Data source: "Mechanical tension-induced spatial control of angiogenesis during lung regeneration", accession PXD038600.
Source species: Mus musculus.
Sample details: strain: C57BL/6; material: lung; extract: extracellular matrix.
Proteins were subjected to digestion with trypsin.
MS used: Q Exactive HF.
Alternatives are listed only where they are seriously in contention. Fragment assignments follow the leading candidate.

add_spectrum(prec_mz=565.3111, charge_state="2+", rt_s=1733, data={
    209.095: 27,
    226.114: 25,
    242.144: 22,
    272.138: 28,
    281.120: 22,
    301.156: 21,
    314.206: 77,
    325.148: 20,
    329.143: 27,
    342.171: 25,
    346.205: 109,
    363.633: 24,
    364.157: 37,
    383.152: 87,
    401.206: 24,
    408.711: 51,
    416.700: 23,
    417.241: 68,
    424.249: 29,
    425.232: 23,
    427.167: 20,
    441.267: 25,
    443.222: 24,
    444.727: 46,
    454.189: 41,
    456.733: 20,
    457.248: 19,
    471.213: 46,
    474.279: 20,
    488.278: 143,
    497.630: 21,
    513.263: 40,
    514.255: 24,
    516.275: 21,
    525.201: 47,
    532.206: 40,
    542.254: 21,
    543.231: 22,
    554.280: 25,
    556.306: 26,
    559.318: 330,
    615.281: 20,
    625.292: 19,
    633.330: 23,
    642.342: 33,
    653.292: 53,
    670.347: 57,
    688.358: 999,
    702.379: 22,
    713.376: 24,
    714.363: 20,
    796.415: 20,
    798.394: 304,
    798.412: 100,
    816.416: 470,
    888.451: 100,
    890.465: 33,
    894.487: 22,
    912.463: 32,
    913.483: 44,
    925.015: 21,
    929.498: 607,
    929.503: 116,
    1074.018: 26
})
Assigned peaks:
y7+	688.358
y8+	816.416
y6+	559.318
y5+	488.278
y9+	929.503
y3+	346.205
y8-H2O+	798.412
b3+	314.206
y4+	417.241
y7-H2O+	670.347
y8++	408.711
b6+	642.342
b9+	912.463
b4-H2O+	424.249
internal QEA	329.143
precursor-H2O++	556.306
b5-NH3+	554.280
b7+	713.376
b4-NH3+	425.232
y9-NH3++	456.733
Rank 1: SILQEAAAQAK
P(correct): 0.99
Lower-ranked matches: none found
PTMs: none
Chemical formula: C48H84N14O17
Monoisotopic mass: 1128.6139 Da
Error: -5.5 ppm
Bonds covered: 8 of 10
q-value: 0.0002
Species: Mus musculus
Measured neutral mass: 1128.608 Da
Residues the ladder does not order: S1-I2, A10-K11